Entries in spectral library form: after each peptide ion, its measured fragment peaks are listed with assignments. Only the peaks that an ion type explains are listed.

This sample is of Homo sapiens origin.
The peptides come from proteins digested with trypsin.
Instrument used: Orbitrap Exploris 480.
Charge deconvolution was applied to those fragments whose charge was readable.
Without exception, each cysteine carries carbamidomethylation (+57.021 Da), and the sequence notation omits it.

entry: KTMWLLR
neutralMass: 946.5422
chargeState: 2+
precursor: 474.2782
mzs: [158.093,159.092,175.119,205.101,212.140,213.124,227.176,230.150,233.095,271.176,288.203,290.132,300.172,318.127,384.260,401.288,419.173,431.211,532.261,570.340,587.365,660.355,701.385,718.406,801.442,819.454,947.548]
intensities: [2,8,18,2,3,3,1,3,1,6,4,2,2,3,3,11,4,2,3,2,28,1,1,67,10,100,17]
label: ["y1-NH3","W immonium","y1","internal-TM-CO","b2-H2O","b2-NH3","internal-LL","b2","internal-TM","y2-NH3","y2","internal-MW-CO","internal-WL","internal-MW","y3-NH3","y3","internal-TMW","internal-MWL","internal-TMWL","y4-NH3","y4","b5","y5-NH3","y5","y6-H2O","y6","p"]
Confidence: confident

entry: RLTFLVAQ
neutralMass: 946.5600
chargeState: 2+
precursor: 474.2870
mzs: [112.087,120.081,130.050,143.118,147.076,171.113,187.144,197.128,200.103,201.087,215.139,218.113,371.240,490.315,501.283,518.308,603.398,614.366,631.393,702.466,713.437,730.461,773.503,801.498]
intensities: [2,6,53,6,100,6,2,2,4,24,2,55,2,4,2,28,30,4,95,83,3,81,52,37]
label: ["R-NH3 immonium","F immonium","y1-NH3","internal-VA-CO","y1","internal-VA","internal-LT-CO","internal-LT-H2O","y2-H2O","y2-NH3","internal-LT","y2","b3","a4","b4-NH3","b4","a5","b5-NH3","b5","a6","b6-NH3","b6","a7","b7"]
Confidence: confident

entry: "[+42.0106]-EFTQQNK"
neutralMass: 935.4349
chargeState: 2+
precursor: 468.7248
mzs: [120.081,129.102,130.086,144.066,147.113,230.114,243.109,244.129,261.156,291.134,301.118,319.129,358.173,371.204,372.188,389.215,499.263,500.246,517.273,601.294,618.321,765.392]
intensities: [36,69,11,46,16,20,6,8,31,49,10,8,8,20,35,21,13,32,14,17,100,14]
label: ["F immonium","y1-H2O","y1-NH3","a1","y1","internal-TQ","internal-QN","y2-NH3","y2","a2","b2-H2O","b2","internal-TQQ","y3-H2O","y3-NH3","y3","y4-H2O","y4-NH3","y4","y5-NH3","y5","y6"]
Confidence: probable